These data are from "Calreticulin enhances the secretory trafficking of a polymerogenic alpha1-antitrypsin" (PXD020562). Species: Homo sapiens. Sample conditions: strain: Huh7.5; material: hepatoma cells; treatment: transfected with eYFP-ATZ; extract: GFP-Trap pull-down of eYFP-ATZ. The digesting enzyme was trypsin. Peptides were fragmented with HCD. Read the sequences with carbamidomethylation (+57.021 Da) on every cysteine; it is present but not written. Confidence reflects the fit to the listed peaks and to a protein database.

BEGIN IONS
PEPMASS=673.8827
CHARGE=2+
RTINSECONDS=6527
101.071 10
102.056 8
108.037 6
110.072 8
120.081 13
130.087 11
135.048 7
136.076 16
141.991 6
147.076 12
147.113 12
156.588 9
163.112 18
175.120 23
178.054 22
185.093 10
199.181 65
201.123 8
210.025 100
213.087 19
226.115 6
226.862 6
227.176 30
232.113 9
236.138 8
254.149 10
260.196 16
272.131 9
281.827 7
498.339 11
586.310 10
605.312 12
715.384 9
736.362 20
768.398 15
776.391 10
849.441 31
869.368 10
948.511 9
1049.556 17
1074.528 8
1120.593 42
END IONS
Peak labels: 102.056 is imm(E) | 130.087 is y1-NH3+ | 147.113 is y1+ | 199.181 is a2+ | 201.123 is internal TV | 227.176 is b2+ | 260.196 is y2+ | 605.312 is y5+ | 736.362 is y6+ | 849.441 is y7+ | 948.511 is y8+ | 1049.556 is y9+ | 1120.593 is y10+
Best hit: IIATVLMTEDIK
P(correct): 99%
Modifications: none
Elemental formula: C60H107N13O19S
Monoisotopic mass: 1345.7527 Da
Precursor mass error: -1.4 ppm
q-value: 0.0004
Protein: Eukaryotic translation initiation factor 4 gamma 1 (EIF4G1, Q04637)
Position in protein: 715-726
Taxon: Homo sapiens